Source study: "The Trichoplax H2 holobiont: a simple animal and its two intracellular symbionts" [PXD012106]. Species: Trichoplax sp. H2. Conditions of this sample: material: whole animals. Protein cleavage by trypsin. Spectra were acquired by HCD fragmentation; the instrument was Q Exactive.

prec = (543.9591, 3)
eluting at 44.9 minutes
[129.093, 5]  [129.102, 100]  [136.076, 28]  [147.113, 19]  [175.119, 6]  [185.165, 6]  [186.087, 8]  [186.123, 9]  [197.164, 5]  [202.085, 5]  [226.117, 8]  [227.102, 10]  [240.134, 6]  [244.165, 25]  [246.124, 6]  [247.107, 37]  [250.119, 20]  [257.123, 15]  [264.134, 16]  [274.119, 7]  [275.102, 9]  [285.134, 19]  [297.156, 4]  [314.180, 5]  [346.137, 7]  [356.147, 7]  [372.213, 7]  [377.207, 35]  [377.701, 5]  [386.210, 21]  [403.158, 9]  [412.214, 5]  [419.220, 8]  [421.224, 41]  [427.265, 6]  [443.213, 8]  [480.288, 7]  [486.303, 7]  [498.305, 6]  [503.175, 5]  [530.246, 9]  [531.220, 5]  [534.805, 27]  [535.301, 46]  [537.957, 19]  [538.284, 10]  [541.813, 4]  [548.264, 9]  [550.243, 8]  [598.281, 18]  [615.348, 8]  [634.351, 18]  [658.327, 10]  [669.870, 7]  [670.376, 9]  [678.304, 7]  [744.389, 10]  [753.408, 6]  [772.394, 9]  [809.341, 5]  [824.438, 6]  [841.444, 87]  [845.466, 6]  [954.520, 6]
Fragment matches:
m/z 129.102: y1-H2O
m/z 136.076: imm. Y
m/z 147.113: y1
m/z 186.087: internal GQ
m/z 227.102: internal PE
m/z 244.165: y2
m/z 257.123: internal AGQ
m/z 264.134: a2
m/z 274.119: b2-H2O
m/z 275.102: b2-NH3
m/z 314.180: internal GQK
m/z 346.137: b3-NH3
m/z 356.147: internal PEE
m/z 386.210: b7-H2O(2+)
m/z 403.158: b4-NH3
m/z 412.214: y7-H2O(2+)
m/z 421.224: y7(2+)
m/z 427.265: internal GQKL
m/z 486.303: y4
m/z 531.220: b5-NH3
m/z 537.957: parent-H2O(3+)
m/z 538.284: parent-NH3(3+)
m/z 541.813: y9(2+)
m/z 598.281: internal PEENK
m/z 615.348: y5
m/z 634.351: y11(2+)
m/z 658.327: b6-H2O
m/z 669.870: y12(2+)
m/z 670.376: y12(2+) isotope
m/z 744.389: y6
m/z 772.394: b7-NH3
m/z 841.444: y7
m/z 954.520: y8
Candidate: QYAGQKLPEENKPK
Match probability: 99%
PTMs: none
Formula: C72H116N20O23
Calculated mass: 1628.8522 Da
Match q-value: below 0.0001
Neutral mass: 1628.855 Da
Residues whose order the peaks leave open: Q1-Y2, G4-Q5, N11-K12